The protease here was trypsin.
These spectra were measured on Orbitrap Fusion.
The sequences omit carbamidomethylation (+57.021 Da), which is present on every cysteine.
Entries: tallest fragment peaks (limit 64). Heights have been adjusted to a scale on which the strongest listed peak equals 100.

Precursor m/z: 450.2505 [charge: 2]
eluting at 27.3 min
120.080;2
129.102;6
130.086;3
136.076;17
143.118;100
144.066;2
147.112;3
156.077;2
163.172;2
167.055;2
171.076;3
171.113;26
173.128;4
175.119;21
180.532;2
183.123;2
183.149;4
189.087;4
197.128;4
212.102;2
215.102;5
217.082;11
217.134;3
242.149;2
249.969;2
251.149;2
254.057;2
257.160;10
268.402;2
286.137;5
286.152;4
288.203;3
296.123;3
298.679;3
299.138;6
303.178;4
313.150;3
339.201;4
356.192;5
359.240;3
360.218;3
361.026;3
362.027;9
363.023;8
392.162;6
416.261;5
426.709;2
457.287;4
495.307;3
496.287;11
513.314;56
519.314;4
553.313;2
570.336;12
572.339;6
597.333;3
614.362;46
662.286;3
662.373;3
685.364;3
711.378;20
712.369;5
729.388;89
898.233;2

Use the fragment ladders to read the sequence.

The precursor has m/z 450.2505 and charge 2+, which gives a neutral mass of 898.486 Da.

y ions, from the C-terminus, starting at water plus a proton (19.018):
y1 175.119: +156.101 = R
y2 303.178: +128.059 = Q
y3 416.261: +113.083 = L/I
y4 513.314: +97.053 = P
y5 614.362: +101.048 = T
y6 729.388: +115.026 = D
What is left from the last y ion to MH+: 170.11 = a gap (could be A + V, or G + L/I, in either order)

b ions in order from the N-terminus, measured from a proton (1.007):
b2 171.113: +170.106 = a gap (could be A + V, or G + L/I, in either order)
b3 286.137: +115.024 = D

The steps fix {170.106}DTPLQR, where a mass stands for residues that they leave open. Any L could be I.

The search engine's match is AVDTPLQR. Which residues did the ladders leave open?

Gap 170.106 -> AV (170.106)
Calculated mass 898.487 Da; observed 898.486 Da.

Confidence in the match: near certain
Assigned peaks: 175.119 (y1 +R), 303.178 (y2 +Q), 416.261 (y3 +L), 513.314 (y4 +P), 257.160 (y4²⁺), 614.362 (y5 +T), 729.388 (y6 +D), 171.113 (b2 +AV), 286.137 (b3 +D), 286.152 (y2-NH3), 495.307 (y4-H2O), 496.287 (y4-NH3), 298.679 (y5-H2O²⁺), 711.378 (y6-H2O), 712.369 (y6-NH3), 356.192 (y6-H2O²⁺), 143.118 (a2), 189.087 (internal DT-CO), 215.102 (internal VD), 217.082 (internal DT), 242.149 (internal LQ), 339.201 (internal PLQ)